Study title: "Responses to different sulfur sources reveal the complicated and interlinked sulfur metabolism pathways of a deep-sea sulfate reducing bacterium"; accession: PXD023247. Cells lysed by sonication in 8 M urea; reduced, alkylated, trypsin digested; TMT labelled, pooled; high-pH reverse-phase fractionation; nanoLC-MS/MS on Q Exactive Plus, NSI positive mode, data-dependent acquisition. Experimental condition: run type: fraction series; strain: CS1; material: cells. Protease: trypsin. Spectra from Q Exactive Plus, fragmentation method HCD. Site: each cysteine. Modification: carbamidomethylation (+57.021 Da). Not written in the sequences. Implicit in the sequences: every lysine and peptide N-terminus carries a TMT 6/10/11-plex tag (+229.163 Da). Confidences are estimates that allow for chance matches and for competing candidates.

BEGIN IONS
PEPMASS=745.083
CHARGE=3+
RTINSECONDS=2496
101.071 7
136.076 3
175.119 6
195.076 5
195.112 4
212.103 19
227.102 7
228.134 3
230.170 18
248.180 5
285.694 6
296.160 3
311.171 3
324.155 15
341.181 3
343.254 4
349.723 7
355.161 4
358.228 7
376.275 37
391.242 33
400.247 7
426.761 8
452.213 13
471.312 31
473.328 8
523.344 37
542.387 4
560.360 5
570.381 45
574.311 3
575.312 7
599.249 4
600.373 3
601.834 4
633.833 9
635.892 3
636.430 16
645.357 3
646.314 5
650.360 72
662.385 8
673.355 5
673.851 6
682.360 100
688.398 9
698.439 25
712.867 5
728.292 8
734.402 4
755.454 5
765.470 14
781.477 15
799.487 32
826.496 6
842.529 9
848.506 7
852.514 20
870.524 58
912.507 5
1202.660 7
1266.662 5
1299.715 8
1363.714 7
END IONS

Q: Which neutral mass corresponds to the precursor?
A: (m/z − 1.00728) × 3 = 2232.227 Da.

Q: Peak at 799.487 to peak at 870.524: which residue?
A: The gap comes to 71.037. The residue that fits is alanine (A), residue mass 71.037.

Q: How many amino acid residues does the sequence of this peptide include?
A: It has 16 residues.

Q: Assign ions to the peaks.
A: 376.275 is y1; 523.344 is y2; 636.430 is y3; 765.470 is y4; 912.507 is y5; 1266.662 is y8; 633.833 is y8^2+; 1363.714 is y9; 682.360 is y9^2+; 358.228 is b2; 471.312 is b3; 570.381 is b4; 698.439 is b5; 799.487 is b6; 870.524 is b7; 848.506 is y5-CH4SO; 1202.660 is y8-CH4SO; 601.834 is y8-CH4SO^2+; 1299.715 is y9-CH4SO; 650.360 is y9-CH4SO^2+; 673.355 is y9-H2O^2+; 673.851 is y9-NH3^2+; 781.477 is b6-H2O; 852.514 is b7-H2O; 542.387 is a4; 842.529 is a7; 195.112 is int PP; 227.102 is int PE; 228.134 is int VQ; 324.155 is int PPE; 355.161 is int PEQ; 452.213 is int PPEQ; 599.249 is int PPEQM[+15.9949]; 728.292 is int PPEQM[+15.9949]E; 101.071 is imm. Q; 230.170 is whole tag

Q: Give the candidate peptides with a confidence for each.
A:
1. GALVQTAPPEQM[+15.9949]ELFK (0.99)

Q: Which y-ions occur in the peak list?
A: y1, y2, y3, y4, y5, y8 and y9.